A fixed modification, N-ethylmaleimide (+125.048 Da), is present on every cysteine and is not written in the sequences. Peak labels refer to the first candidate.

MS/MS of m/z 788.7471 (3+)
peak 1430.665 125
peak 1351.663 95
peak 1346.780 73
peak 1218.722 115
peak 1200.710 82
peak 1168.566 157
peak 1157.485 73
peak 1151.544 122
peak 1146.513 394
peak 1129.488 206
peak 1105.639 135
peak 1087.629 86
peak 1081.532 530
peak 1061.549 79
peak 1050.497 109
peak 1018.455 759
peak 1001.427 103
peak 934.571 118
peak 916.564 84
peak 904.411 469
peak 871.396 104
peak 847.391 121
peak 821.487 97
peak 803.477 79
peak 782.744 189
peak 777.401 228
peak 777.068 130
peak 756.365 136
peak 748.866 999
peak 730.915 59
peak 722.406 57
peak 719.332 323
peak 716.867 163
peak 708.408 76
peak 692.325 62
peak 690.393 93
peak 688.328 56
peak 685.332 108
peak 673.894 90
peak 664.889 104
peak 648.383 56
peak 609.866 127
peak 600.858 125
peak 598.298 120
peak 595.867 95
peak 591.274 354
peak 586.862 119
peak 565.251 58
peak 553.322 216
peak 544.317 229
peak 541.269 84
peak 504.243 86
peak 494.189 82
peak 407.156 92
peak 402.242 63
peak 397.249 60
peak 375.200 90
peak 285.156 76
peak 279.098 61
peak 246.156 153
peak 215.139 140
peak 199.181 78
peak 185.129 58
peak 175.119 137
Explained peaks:
175.12  y1 +R
246.16  y2 +A
375.20  y3 +E
504.24  y4 +E
591.27  y5 +S
719.33  y6 +Q
847.39  y7 +Q
904.41  y8 +G
1018.46  y9 +N
1146.51  y10 +Q
1430.67  y13 +GNI
1061.55  y19^2+
708.41  b6
821.49  b7 +L
934.57  b8 +L
1105.64  b10 +GN
553.32  b10^2+
1218.72  b11 +I
609.87  b11^2+
1346.78  b12 +Q
673.89  b12^2+
730.92  b13^2+ +N
1001.43  y9-NH3
1129.49  y10-NH3
565.25  y10-NH3^2+
690.39  b6-H2O
803.48  b7-H2O
402.24  b7-H2O^2+
916.56  b8-H2O
1087.63  b10-H2O
544.32  b10-H2O^2+
1200.71  b11-H2O
600.86  b11-H2O^2+
664.89  b12-H2O^2+
722.41  b13-NH3^2+
215.14  a2
782.74  parent-H2O^3+
285.16  internal LGN
Possible sequences:
#1 ELKVTHLLGNIQNGQQSEEAR | confident
Modifications: none | Chemical formula: C99H166N32O35 | Monoisotopic mass: 2363.2193 Da | Bond coverage: 15 of 20 | Protein's organism: Drosophila melanogaster

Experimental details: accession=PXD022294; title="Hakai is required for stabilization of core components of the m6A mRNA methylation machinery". The sample was obtained from Drosophila melanogaster. Recorded for this sample: strain: S2R+; material: cells; genotype: control knockdown (lacZ dsRNA). Digestion was done with trypsin. The mass spectrometer used was Q Exactive Plus, with HCD as the fragmentation method.